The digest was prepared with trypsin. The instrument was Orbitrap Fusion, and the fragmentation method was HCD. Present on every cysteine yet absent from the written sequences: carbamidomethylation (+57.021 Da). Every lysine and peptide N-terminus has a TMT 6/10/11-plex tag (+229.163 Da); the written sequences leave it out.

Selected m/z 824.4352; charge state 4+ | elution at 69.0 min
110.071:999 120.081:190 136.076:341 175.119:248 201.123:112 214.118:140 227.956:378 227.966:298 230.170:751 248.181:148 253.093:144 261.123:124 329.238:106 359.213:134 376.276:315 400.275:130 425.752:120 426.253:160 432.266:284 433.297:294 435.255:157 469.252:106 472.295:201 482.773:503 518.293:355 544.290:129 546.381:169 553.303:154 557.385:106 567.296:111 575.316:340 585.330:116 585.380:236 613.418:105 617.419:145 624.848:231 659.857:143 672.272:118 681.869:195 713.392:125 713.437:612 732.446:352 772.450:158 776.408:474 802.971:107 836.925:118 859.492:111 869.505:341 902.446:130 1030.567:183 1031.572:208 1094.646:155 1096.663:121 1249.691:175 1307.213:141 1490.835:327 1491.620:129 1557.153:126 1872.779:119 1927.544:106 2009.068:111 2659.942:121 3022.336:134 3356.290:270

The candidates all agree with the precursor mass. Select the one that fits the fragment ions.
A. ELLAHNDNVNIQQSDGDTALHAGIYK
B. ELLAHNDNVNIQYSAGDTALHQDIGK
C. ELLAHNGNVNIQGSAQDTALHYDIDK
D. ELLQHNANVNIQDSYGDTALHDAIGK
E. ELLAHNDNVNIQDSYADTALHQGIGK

D, namely ELLQHNANVNIQDSYGDTALHDAIGK.

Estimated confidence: near certain, 99%
What each peak is:
110.07 → imm(H)
230.17 → cleaved tag
713.44 → b4
482.77 → b6++
518.29 → b7++
732.45 → y5
136.08 → imm(Y)
869.51 → y6
575.32 → b8++
376.28 → y1
433.30 → y2
585.38 → b3
624.85 → b9++
472.30 → b2
681.87 → b10++
546.38 → y3
426.25 → y6-H2O++
435.26 → y6++
617.42 → y4
253.09 → internal HD
214.12 → internal NV
359.21 → b1
425.75 → b5++
557.39 → a3